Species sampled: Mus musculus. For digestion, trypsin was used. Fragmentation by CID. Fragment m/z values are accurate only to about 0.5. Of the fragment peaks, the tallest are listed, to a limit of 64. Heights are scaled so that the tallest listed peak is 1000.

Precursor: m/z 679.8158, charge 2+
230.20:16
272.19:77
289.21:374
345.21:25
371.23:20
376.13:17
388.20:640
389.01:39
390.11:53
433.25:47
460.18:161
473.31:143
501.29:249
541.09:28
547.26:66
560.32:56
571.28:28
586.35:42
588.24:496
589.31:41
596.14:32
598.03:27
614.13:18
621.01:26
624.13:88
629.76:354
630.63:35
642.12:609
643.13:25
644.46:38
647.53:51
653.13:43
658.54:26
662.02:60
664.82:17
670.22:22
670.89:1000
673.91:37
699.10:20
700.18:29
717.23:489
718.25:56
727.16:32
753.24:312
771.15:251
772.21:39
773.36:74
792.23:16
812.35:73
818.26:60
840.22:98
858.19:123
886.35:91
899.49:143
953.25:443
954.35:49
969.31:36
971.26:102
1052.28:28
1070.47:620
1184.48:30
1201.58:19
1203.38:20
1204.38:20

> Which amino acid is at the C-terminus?
Arginine, i.e. R.

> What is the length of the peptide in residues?
It contains 9 residues.

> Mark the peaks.
ion	m/z
y2	289.21
y3	388.20
y3 M+1	389.01
b1	390.11
y4	501.29
b2	541.09
y5-NH3	571.28
y5	588.24
y5 M+1	589.31
a3	614.13
b3-H2O	624.13
b3	642.12
b3 M+1	643.13
p-H2O^2	670.89
y6-NH3	700.18
y6	717.23
y6 M+1	718.25
b4-H2O	753.24
b4	771.15
b4 M+1	772.21
y7	818.26
b5-H2O	840.22
b5	858.19
b6-H2O	953.25
b6-H2O M+1	954.35
y8	969.31
b6	971.26
b7-H2O	1052.28
b7	1070.47
b8	1184.48

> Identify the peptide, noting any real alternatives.
(tmt)-C(cam)C(triox)TESLVNR - high

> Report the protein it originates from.
Albumin (ALB, P02769, Bos taurus), residues 499 to 507; number of other genes with the same peptide: 1.

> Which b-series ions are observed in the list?
b1, b2, b3, b4, b5, b6, b7 and b8.